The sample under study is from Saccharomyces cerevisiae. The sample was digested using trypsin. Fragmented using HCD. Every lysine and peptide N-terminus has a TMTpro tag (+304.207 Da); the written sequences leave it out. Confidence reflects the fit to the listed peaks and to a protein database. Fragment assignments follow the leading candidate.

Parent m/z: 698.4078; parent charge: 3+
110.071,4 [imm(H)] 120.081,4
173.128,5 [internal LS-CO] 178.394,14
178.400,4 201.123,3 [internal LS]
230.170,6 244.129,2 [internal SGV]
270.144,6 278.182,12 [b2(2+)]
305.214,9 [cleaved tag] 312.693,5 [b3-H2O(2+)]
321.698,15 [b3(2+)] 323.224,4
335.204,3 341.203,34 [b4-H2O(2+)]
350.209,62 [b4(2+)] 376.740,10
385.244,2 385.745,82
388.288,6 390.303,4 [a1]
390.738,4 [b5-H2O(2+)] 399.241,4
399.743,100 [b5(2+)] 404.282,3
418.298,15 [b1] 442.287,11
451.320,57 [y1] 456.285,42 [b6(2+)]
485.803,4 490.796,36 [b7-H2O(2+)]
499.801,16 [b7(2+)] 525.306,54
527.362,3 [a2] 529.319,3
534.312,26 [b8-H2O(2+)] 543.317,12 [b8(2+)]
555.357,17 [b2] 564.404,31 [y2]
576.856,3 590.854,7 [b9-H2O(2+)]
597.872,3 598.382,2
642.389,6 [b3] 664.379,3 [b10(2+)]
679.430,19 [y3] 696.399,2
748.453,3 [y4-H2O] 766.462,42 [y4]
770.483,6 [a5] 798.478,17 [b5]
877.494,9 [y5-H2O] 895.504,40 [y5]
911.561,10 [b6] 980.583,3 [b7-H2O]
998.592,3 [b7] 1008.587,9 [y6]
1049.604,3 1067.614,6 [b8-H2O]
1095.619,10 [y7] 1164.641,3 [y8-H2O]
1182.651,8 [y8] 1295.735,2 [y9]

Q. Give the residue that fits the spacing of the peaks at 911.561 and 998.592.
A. It works out to 87.031, which fits serine (S) (residue mass 87.032).

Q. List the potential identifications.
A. IHSGVLSSIESDLK
Assignment confidence: near certain, 99%

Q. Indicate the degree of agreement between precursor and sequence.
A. The m/z calculates to 698.4081, so the error is -0.5 ppm.

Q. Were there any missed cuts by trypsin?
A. Zero.

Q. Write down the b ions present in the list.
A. b1, b2, b3, b4, b5, b6, b7, b8 and b10.

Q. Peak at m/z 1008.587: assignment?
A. The m/z 1008.587 peak is y6, meaning the last 6 residues (IESDLK), charge 1+.